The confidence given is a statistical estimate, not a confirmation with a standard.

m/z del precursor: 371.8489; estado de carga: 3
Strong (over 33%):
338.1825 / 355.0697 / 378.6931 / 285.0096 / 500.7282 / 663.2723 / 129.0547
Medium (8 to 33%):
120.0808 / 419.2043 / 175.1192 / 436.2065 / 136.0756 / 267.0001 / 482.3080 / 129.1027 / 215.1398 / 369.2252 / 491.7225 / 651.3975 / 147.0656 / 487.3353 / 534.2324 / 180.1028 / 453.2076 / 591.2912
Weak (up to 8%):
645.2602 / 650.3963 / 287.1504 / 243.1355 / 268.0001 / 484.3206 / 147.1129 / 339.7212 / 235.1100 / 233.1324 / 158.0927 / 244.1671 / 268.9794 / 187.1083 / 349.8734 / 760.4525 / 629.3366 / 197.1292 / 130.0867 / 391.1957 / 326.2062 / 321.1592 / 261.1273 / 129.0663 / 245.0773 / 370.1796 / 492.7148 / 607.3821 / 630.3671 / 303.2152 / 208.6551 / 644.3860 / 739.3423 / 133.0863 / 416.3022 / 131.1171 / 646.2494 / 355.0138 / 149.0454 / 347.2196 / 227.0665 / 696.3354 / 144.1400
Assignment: LEDFRDYR, probability 99%
PTMs: none
Elemental formula: C49H72N14O16
Calculated mass: 1112.5251 Da
Precursor mass error: -0.2 ppm
Share of listed intensity explained: 44%
Bond coverage: 6 of 7
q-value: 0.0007
Stretches of unproven order: F4-R5
Peak labels: {"120.0808": "Imm-F", "136.0756": "Imm-Y", "158.0927": "y1-NH3", "175.1192": "y1", "215.1398": "a2", "227.0665": "ED-H2O internal", "243.1355": "b2", "245.0773": "ED internal", "321.1592": "y2-NH3", "338.1825": "y2", "370.1796": "y5-NH3^2", "378.6931": "y5^2", "419.2043": "DFR internal", "436.2065": "y6^2", "453.2076": "y3", "491.7225": "y7-H2O^2", "500.7282": "y7^2", "534.2324": "DFRD internal"}

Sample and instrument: The material is from Mus musculus. Proteins were digested with trypsin. Note that the data were acquired on Orbitrap Exploris 480 with HCD fragmentation.